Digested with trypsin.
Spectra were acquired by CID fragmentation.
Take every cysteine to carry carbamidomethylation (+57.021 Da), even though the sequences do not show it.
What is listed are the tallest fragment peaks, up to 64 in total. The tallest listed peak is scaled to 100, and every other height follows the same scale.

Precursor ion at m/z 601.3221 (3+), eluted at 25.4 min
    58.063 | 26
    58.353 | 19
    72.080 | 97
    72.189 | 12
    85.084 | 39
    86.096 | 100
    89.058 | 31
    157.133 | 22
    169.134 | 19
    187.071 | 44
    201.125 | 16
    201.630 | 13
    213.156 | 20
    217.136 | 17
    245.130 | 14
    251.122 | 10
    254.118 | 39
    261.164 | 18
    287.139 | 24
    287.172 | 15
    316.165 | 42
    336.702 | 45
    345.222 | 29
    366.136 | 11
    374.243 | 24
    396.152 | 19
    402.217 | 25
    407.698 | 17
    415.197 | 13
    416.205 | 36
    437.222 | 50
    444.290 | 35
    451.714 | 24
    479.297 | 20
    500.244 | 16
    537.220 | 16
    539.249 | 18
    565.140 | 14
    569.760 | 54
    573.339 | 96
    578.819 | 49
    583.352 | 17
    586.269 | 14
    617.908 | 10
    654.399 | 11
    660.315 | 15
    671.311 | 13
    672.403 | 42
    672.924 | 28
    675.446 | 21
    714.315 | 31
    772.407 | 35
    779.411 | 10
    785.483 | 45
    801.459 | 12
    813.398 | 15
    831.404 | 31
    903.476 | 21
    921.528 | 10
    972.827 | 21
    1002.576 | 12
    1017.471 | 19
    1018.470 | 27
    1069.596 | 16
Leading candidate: LMANSAGSVADLVEVGIR (90%)
Calculated mass: 1800.9404 Da | Precursor error: +2.3 ppm | Explained intensity: 44% | Backbone bonds with an ion: 8 of 17 | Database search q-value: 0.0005 | Precursor neutral mass: 1800.944 Da
What each peak is:
  86.10 imm(L/I)
  72.08 imm(V)
  573.34 y5
  336.70 y6^2
  785.48 y7
  187.07 internal AD
  672.40 y6
  316.17 b3
  444.29 y4
  831.40 b9
  714.32 b8-H2O
  345.22 y3
  213.16 internal LV
  1017.47 b11
  217.14 a2
  287.17 y5^2
  813.40 b9-H2O
  245.13 b2
  654.40 y6-H2O
  779.41 y16^2